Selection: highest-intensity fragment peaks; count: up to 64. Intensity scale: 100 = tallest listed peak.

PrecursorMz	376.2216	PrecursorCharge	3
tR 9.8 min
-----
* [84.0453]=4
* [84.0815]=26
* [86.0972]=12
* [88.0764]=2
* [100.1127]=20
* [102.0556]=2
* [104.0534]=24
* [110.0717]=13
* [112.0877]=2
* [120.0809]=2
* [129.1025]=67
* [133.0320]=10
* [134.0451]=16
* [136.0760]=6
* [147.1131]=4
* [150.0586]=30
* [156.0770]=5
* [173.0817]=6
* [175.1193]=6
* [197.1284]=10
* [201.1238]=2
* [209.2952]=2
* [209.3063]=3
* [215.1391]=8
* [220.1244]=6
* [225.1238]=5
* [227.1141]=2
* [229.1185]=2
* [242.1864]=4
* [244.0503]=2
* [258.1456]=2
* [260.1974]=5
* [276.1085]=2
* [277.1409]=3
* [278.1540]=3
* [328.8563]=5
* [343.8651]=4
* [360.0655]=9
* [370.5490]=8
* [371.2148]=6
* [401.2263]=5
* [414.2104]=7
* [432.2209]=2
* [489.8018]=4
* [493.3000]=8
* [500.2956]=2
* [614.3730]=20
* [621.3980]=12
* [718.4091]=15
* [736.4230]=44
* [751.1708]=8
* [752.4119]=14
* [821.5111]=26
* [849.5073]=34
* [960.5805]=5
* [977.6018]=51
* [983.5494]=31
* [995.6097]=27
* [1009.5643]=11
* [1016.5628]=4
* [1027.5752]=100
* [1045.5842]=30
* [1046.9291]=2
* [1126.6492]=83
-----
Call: HRAKKDIKM
ID confidence: 99%
PTMs: none
From protein: Replication factor C subunit 1 (RFC1, P35251)
Location: 838-846
Species: Homo sapiens
Order not fixed by the main ion series: H1-K4
Identified fragments: imm. K-NH3 84.0815 | imm. L/I 86.0972 | imm. M 104.0534 | imm. H 110.0717 | imm. R-NH3 112.0877 | y1 150.0586 | b2-NH3 277.1409 | y2 278.1540 | p-NH3 3+ 370.5490 | b4 493.3000 | b5 621.3980 | b6-H2O 718.4091 | b6 736.4230 | a7 821.5111 | b7 849.5073 | b8-NH3 960.5805 | b8 977.6018 | p 1126.6492

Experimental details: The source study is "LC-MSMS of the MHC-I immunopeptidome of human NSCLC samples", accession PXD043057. Sampled organism(s): Homo sapiens. The sample: material: lung tumor tissue; clinical group: non-small cell lung carcinoma; extract: MHC class I immunoprecipitation (W6/32), eluted peptides. There was no protease digestion in this experiment. Spectra were acquired on orbitrap.